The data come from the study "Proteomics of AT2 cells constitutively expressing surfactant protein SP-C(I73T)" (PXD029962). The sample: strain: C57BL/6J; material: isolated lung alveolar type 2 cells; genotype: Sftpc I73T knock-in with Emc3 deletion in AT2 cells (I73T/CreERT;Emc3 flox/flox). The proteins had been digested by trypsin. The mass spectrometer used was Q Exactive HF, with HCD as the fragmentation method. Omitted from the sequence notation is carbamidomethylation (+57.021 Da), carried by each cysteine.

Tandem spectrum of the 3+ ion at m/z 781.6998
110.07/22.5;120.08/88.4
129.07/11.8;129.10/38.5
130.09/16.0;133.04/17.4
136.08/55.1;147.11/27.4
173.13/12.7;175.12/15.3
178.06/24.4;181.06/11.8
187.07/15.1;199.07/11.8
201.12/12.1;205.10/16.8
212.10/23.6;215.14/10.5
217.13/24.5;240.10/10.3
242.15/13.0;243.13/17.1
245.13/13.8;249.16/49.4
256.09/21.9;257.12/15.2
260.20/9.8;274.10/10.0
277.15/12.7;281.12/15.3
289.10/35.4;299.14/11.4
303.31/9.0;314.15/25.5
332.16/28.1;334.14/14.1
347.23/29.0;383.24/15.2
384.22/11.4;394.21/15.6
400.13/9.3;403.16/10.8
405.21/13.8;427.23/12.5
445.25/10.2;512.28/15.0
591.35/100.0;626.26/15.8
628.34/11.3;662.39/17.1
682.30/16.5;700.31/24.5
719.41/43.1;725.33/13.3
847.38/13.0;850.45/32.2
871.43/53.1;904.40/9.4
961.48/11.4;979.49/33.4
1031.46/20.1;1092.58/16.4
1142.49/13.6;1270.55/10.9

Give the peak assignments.
mz,ion
147.11,y1
260.20,y2
347.23,y3
591.35,y5
662.39,y6
719.41,y7
850.45,y8
979.49,y9
1092.58,y10
289.10,b2
700.31,b6
847.38,b7
904.40,b8
129.10,y1-H2O
130.09,y1-NH3
961.48,y9-H2O
682.30,b6-H2O
133.04,a1
256.09,internal-GES-H2O
274.10,internal-GES
281.12,internal-PNS-H2O
299.14,internal-PNS
314.15,internal-PFS-H2O
332.16,internal-PFS
334.14,internal-FGE
405.21,internal-SIFG
445.25,internal-PFSL
120.08,F immonium

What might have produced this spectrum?
CQPNSIFGESMIEMGAPFSLK, confident